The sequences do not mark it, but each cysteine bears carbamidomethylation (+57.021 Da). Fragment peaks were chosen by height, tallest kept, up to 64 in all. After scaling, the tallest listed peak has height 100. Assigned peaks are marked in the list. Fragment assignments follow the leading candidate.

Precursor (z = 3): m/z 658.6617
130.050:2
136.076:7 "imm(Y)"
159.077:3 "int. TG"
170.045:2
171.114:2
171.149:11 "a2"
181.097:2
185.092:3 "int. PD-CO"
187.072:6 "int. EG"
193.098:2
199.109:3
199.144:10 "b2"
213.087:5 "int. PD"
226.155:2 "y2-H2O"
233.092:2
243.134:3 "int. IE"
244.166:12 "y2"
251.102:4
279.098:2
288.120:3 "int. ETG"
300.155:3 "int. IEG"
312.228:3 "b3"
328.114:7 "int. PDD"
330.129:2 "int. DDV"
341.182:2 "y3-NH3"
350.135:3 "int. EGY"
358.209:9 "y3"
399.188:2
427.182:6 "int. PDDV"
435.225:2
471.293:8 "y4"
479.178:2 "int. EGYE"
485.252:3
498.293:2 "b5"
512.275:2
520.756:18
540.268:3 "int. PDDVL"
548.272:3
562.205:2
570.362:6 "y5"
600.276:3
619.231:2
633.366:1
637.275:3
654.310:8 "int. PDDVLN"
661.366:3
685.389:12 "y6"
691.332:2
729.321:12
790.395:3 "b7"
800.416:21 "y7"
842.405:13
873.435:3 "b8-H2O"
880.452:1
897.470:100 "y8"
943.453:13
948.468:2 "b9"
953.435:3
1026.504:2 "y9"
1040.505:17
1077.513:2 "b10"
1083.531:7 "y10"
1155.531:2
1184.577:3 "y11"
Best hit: VVIEGYETGEPDDVLNPK, probability 99%
Monoisotopic mass: 1972.9630 Da | Error: +0.2 ppm | Share of listed intensity explained: 69% | Cleavages seen: 13 of 17 | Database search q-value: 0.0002 | Neutral mass: 1972.963 Da

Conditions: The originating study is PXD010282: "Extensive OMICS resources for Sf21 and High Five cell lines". Organisms in this study: Spodoptera frugiperda and Trichoplusia ni. Experimental condition: strain: High Five; material: cells; extract: tryptic peptides, high pH reversed-phase prefractionated; method: MaxQuant Andromeda peak list, HCD FTMS. The digesting enzyme was trypsin. Where isotope peaks gave a fragment's charge, it was converted to its singly charged m/z.